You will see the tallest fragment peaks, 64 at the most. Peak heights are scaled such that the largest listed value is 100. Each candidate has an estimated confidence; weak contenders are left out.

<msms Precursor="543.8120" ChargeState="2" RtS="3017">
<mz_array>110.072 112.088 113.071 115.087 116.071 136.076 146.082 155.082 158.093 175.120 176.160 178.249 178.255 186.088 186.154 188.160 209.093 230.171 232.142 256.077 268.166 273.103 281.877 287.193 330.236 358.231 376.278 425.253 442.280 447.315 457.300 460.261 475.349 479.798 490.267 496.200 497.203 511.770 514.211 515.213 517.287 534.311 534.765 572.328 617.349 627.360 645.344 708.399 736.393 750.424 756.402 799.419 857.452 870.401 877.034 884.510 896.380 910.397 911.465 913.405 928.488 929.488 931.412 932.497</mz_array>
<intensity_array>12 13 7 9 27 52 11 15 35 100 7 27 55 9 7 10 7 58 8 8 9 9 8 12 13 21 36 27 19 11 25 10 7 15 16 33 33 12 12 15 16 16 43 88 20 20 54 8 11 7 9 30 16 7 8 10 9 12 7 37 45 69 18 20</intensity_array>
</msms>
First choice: (tmt)-TEGQPGLR [very high]
Calculated monoisotopic mass: 1085.6032 Da
Bonds covered: 6 of 7
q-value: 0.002
Source protein: ABC transporter related (Dhaf_2359, B8FTF5)
Position in protein: 329-336
Taxon: Desulfitobacterium hafniense
Residues the ladder does not order: P5-G6
Interpreted peaks:
y1+ 175.120
y4+ 442.280
y6+ 627.360
y7+ 756.402
b2+ 460.261
b3+ 517.287
b4+ 645.344
b6+ 799.419
y1-NH3+ 158.093
y4-NH3+ 425.253
a4+ 617.349
int PGL 268.166
imm(R-NH3) 112.088
whole tag 230.171

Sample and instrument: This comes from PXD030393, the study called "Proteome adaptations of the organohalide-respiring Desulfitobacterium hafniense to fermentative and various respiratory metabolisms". Sampled organism(s): Desulfitobacterium hafniense DCB-2. Sample details: strain: DCB-2; material: cells; extract: OFF-Gel peptide fraction; fraction: 06. Protease used: trypsin. Spectra were acquired by HCD fragmentation; the instrument was Orbitrap Fusion Lumos.